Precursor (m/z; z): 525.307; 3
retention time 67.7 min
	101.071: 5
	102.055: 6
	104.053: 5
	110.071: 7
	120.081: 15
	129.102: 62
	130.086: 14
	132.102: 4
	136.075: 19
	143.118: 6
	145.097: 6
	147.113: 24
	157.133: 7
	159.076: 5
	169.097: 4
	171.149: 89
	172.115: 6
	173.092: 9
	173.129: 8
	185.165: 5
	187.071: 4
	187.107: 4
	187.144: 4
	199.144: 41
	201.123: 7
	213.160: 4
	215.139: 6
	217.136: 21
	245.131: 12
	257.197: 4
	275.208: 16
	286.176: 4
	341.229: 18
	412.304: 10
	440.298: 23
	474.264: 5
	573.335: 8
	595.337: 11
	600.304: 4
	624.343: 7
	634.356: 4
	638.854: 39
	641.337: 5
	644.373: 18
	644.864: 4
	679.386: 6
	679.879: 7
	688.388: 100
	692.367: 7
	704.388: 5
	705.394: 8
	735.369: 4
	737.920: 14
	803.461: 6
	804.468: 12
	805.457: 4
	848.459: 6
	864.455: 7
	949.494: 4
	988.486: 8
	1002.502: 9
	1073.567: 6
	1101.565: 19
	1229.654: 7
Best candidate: VVVSASTREWAIKK
P(correct): 99%
PTMs: none
Elemental formula: C71H120N20O20
Monoisotopic mass: 1572.8988 Da
Matched intensity: 55%
Cleavages seen: 6 of 13
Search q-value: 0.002
Protein's organism: Homo sapiens
Residues the ladder does not order: A5-I12
Assignments: 102.055 imm E | 129.102 y1-H2O | 130.086 y1-NH3 | 147.113 y1 | 159.076 int SA | 169.097 int VS-H2O | 171.149 a2 | 187.107 int VS | 199.144 b2 | 257.197 y2-H2O | 275.208 y2 | 286.176 int VVS | 595.337 y10++ | 638.854 y11++ | 679.386 y12-H2O++ | 679.879 y12-NH3++ | 688.388 y12++ | 705.394 b13-H2O++ | 737.920 y13++

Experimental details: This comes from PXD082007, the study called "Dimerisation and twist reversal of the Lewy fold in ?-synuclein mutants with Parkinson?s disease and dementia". Organism(s): Homo sapiens. Recorded for this sample: material: brain; extract: sarkosyl-insoluble fraction; method: label-free LC-MS/MS, Q Exactive Plus. enzyme=trypsin. The method of fragmentation was HCD.